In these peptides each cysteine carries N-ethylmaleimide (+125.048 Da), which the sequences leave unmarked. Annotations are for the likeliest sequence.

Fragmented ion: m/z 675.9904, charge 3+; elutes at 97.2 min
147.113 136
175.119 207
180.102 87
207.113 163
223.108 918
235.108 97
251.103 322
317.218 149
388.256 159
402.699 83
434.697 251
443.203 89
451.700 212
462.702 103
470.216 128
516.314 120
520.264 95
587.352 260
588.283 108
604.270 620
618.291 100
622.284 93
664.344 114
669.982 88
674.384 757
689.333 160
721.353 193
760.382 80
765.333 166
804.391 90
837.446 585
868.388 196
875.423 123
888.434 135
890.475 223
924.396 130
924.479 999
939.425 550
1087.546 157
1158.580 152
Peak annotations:
147.113: y1
317.218: y3
388.256: y4
516.314: y5
587.352: y6
674.384: y7
837.446: y8
924.479: y9
1087.546: y10
1158.580: y11
888.434: y16(2+)
251.103: b2
622.284: b5
721.353: b6
868.388: b7
434.697: b7(2+)
939.425: b8
470.216: b8(2+)
604.270: b5-18
804.391: b7-64
875.423: b8-64
223.108: a2
669.982: precursor-18(3+)
207.113: internal-AY-28
235.108: internal-AY
Best match: SYNKEVM(ox)AYSYSAQAGIK (99%)
Modified residues: oxidation on M7; Elemental formula: C89H136N22O30S; Bond coverage: 13 of 17; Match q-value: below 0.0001; Order not shown by the fragments: S1-Y2, N3-E5, G16-I17

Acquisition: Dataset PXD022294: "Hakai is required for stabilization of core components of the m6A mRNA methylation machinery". In terms of species, the sample is from Drosophila melanogaster. S2R+ cells depleted by dsRNA over 6 days, MG132 for 6 h before RIPA lysis; SILAC heavy/light lysates mixed 1:1, in-gel trypsin digestion, C18 StageTips; LC-MS/MS on Q Exactive Plus, MaxQuant quantification. The sample: strain: S2R+; material: cells; genotype: control knockdown (lacZ dsRNA). The digestion used trypsin. Instrument used: Q Exactive Plus. Fragmentation used: HCD.